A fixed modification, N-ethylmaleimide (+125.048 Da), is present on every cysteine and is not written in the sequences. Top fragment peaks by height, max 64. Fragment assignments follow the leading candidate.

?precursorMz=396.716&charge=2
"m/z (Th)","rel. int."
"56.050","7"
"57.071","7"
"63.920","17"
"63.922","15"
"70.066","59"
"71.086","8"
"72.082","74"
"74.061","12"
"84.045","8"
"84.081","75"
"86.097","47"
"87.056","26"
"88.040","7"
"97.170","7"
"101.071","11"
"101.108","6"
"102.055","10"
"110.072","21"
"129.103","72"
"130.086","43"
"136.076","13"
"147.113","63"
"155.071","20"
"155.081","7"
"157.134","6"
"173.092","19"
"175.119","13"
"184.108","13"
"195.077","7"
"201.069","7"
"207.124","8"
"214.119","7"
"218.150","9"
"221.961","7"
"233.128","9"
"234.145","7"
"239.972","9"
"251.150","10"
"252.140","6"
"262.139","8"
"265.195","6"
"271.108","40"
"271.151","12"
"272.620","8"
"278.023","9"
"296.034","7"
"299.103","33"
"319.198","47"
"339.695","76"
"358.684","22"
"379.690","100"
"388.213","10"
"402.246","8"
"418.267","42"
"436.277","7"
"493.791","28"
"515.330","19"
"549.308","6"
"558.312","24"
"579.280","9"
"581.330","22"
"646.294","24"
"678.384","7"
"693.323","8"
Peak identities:
147.113 → y1 +K
218.150 → y2 +A
319.198 → y3 +T
418.267 → y4 +V
581.330 → y5 +Y
678.384 → y6 +P
339.695 → y6²⁺
129.103 → y1-H2O
130.086 → y1-NH3
195.077 → b2-NH3
87.056 → a1
184.108 → a2
70.066 → immonium P
72.082 → immonium V
74.061 → immonium T
84.081 → immonium K-NH3
101.108 → immonium K
136.076 → immonium Y
Putative peptide: NPYVTAK (confidence 99%)
Modifications: none | Monoisotopic mass: 791.4178 Da | Explained intensity: 49% | Backbone bonds with an ion: 6 of 6 | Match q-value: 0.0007 | From protein: Ubiquitin conjugation factor E4 B (Ube4B, Q9VK44) | Stretches of unproven order: none

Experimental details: The material is from Drosophila melanogaster. The sample: strain: S2R+; material: cells; genotype: control knockdown (lacZ dsRNA). Enzymatic digestion was performed using trypsin. MS/MS on Q Exactive Plus, fragmentation by HCD.